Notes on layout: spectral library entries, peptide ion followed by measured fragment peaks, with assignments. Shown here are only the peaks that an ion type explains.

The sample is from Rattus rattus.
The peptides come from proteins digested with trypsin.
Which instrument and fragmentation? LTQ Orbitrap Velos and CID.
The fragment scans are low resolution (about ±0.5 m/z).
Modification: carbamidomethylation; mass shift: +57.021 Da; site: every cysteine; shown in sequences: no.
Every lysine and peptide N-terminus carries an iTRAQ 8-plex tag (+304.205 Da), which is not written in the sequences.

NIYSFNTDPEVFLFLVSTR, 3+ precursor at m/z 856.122
276.20: 15 = y2
363.27: 32 = y3
364.30: 6 = y3 isotope
462.37: 28 = y4
532.31: 18 = b2
575.45: 21 = y5
654.65: 19 = y11++
695.44: 15 = b3
722.55: 43 = y6
723.48: 11 = y6 isotope
743.76: 16 = b10++
782.55: 6 = b4
783.88: 10 = b11-H2O++
793.27: 35 = b11++
818.55: 8 = y7-NH3
866.76: 48 = b12++
923.22: 65 = b13++
982.64: 30 = y8
983.73: 12 = y8 isotope
996.89: 74 = b14++
1043.68: 8 = b6
1053.39: 86 = b15++
1102.86: 100 = b16++
1137.28: 5 = b17-H2O++
1146.38: 54 = b17++
1259.66: 49 = b8
1260.65: 24 = b8 isotope
1307.83: 17 = y11
1308.85: 11 = y11 isotope
1584.85: 6 = b11
P(correct): 0.99

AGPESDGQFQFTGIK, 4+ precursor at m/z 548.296
330.39: 10 = b4++
373.95: 8 = b5++
376.37: 27 = b1
377.39: 4 = b1 isotope
433.36: 30 = b2
451.40: 100 = y1
452.38: 13 = y1 isotope
564.38: 20 = y2
565.56: 6 = y2 isotope
597.55: 10 = b9++
621.48: 34 = y3
622.47: 7 = y3 isotope
652.58: 9 = b10-H2O++
656.63: 8 = y9-H2O++
659.41: 13 = b4
660.44: 4 = b4 isotope
661.56: 8 = b10++
665.58: 18 = y9++
722.67: 14 = y4
723.54: 7 = y4 isotope
735.07: 13 = b11++
746.50: 4 = b5
766.66: 16 = y11++
805.18: 40 = b13-H2O++
814.18: 10 = b13++
861.49: 5 = b6
869.62: 5 = y5
P(correct): 0.99

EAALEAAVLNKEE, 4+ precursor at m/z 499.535
148.08: 100 = y1
277.23: 17 = y2
355.37: 10 = y3++
412.42: 22 = y4++
434.32: 16 = b1
505.30: 34 = b2
518.78: 9 = y6++
576.39: 68 = b3
577.28: 15 = b3 isotope
580.40: 10 = y8-H2O++
689.61: 23 = b4
709.48: 6 = y3
818.64: 9 = b5
P(correct): 0.99

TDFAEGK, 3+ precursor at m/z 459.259
254.74: 13 = y2++
319.41: 18 = y3++
334.67: 10 = b3++
370.34: 64 = b4++
406.33: 7 = b1
425.83: 16 = b5-H2O++
463.34: 5 = b6++
508.35: 100 = y2
509.34: 15 = y2 isotope
521.29: 16 = b2
619.41: 6 = y3-H2O
637.43: 28 = y3
650.37: 5 = b3-H2O
668.39: 50 = b3
669.50: 11 = b3 isotope
739.44: 39 = b4
740.47: 12 = b4 isotope
868.55: 6 = b5
P(correct): 0.99